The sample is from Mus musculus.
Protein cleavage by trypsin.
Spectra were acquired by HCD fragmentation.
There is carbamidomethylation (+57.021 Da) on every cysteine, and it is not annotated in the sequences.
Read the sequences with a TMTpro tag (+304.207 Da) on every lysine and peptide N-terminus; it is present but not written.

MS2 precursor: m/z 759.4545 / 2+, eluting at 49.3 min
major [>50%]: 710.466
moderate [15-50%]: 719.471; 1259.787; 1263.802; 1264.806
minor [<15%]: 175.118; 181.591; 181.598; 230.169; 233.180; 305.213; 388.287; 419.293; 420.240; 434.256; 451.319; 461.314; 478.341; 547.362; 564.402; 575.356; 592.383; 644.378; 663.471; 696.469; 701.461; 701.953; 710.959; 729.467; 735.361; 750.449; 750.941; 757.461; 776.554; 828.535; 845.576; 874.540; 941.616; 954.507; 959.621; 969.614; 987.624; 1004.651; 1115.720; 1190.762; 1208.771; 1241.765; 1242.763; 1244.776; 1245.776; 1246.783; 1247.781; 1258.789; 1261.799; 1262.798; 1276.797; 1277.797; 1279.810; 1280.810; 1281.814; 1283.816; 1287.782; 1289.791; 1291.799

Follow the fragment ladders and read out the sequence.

The neutral mass calculated from the precursor m/z 759.4545 and charge 2+ is 1516.894 Da.

Start at 19.018 (water plus a proton) and follow the y series from the C-terminus:
y1 451.319: +432.301 = K(+304.21)
y2 564.402: +113.083 = L/I
y3 663.471: +99.069 = V
y4 776.554: +113.083 = L/I
Delta mass, final y ion to intact peptide (MH+): 741.35 = a stretch that the mass alone does not identify

b ions in order from the N-terminus, measured from a proton (1.007):
b1 461.314: +460.307 = R with the terminal +304.21
b2 575.356: +114.042 = N
b? 954.507: +379.151 = a stretch that the mass alone does not identify
Step from the final b ion to the whole peptide (MH+ - H2O): 545.38 = a gap (could be K(+304.21) + L/I, in either order)

Between the cleavages of b 575.356 and y 776.554, by the precursor mass: 167.00 = S(+79.97)

Matched to RNS[Phospho]LVLK, 1516.899 Da calc. Note that the steps do not separate L from I.

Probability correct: 0.99
Fragment matches: 451.319 is y1 | 564.402 is y2 | 663.471 is y3 | 776.554 is y4 | 461.314 is b1 | 575.356 is b2 | 954.507 is b5 | 845.576 is y5-H3PO4 | 959.621 is y6-H3PO4 | 644.378 is b3-H3PO4 | 757.461 is b4-H3PO4 | 969.614 is b6-H3PO4 | 547.362 is a2 | 710.466 is parent-H3PO4++ | 750.449 is parent-H2O++ | 750.941 is parent-NH3++ | 305.213 is intact tag